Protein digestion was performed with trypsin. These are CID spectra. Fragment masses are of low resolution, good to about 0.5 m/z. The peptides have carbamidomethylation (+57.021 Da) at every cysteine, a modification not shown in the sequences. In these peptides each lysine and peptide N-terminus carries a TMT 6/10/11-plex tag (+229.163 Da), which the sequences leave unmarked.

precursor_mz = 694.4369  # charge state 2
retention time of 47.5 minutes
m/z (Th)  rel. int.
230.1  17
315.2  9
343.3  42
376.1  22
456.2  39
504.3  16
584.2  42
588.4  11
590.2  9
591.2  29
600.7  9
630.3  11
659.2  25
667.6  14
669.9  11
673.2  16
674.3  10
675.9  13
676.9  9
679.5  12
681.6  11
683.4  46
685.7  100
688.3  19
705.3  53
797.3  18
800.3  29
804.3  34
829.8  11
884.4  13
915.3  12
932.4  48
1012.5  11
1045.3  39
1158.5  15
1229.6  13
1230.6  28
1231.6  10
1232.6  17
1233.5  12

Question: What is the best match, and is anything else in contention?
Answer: LLQVNSGAK (almost certain)

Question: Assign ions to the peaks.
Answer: 376.1 is y1 | 504.3 is y3 | 591.2 is y4 | 705.3 is y5 | 804.3 is y6 | 932.4 is y7 | 1045.3 is y8 | 343.3 is b1 | 456.2 is b2 | 584.2 is b3 | 683.4 is b4 | 797.3 is b5 | 884.4 is b6 | 1012.5 is b8 | 688.3 is y5-17 | 315.2 is a1 | 685.7 is parent-18^2+

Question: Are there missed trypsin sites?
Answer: No missed cleavages.

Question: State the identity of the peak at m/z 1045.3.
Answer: The ion at m/z 1045.3 is y8, corresponding to the last 8 residues (LQVNSGAK), charge 1+.

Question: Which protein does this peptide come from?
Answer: Echinoderm microtubule-associated protein-like 6 (Eml6, Q5SQM0), residues 1139 to 1147.